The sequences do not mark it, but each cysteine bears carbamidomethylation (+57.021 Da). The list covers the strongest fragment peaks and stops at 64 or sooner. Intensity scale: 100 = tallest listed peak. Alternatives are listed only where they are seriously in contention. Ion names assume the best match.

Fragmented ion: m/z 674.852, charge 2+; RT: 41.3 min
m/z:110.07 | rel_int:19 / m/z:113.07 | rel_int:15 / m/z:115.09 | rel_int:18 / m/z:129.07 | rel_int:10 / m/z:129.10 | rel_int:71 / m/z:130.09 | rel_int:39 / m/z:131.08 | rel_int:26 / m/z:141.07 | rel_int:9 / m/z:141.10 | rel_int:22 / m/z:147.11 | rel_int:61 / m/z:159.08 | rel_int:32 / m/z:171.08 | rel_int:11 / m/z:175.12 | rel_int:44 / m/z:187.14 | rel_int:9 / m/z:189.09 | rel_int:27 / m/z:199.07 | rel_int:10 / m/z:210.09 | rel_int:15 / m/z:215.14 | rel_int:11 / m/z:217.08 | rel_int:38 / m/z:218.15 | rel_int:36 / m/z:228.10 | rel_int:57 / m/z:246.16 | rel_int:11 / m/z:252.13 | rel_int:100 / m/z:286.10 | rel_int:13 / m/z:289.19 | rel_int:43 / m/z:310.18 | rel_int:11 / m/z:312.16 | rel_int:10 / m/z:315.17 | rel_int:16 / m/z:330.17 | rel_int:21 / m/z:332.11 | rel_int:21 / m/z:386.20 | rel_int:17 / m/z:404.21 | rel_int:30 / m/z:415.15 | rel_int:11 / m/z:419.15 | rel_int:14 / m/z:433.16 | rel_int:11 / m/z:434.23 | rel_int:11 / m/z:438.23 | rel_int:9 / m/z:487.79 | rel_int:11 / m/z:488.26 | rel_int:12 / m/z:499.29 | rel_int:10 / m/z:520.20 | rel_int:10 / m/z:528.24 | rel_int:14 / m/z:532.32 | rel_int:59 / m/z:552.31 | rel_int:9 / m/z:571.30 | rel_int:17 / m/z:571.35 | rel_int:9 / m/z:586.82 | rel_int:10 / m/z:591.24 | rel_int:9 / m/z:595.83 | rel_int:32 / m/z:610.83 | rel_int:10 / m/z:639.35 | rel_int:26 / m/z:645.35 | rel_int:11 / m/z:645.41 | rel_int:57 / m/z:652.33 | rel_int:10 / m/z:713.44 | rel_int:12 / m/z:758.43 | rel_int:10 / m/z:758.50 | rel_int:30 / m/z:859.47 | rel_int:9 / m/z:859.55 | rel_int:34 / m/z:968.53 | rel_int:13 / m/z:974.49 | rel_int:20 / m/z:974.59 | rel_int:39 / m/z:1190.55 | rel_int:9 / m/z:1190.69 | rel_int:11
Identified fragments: 147.11 is y(1) | 218.15 is y(2) | 289.19 is y(3) | 404.21 is y(4) | 532.32 is y(5) | 487.79 is y(9)²⁺ | 552.31 is y(10)²⁺ | 595.83 is y(11)²⁺ | 159.08 is b(2) | 129.10 is y(1)-H2O | 130.09 is y(1)-NH3 | 386.20 is y(4)-H2O | 586.82 is y(11)-H2O²⁺ | 141.07 is b(2)-H2O | 228.10 is b(3)-H2O | 131.08 is a(2) | 312.16 is internal-DTL-H2O | 315.17 is internal-KDA | 330.17 is internal-DTL | 332.11 is internal-SED
Best match: ASSEDTLLKDAAK
Probability: 0.99
Competing matches: none in contention
Chemical formula: C56H97N15O23
Theoretical neutral mass: 1347.6882 Da
Explained intensity: 43%
Backbone bonds with an ion: 8 of 12
Taxon: Homo sapiens
Residues whose order the peaks leave open: A1-S2, D5-L8

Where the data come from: Taxon: Homo sapiens. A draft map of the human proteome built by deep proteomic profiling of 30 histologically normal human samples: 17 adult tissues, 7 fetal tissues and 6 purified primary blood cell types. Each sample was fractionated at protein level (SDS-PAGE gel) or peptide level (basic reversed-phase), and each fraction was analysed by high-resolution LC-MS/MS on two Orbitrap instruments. Sample details: clinical group: histologically normal; time: adult; material: frontal cortex; extract: basic reversed-phase peptide fractionation; method: basic reversed-phase fractionation, LTQ Orbitrap Elite; fraction: 14. Fragmented using HCD.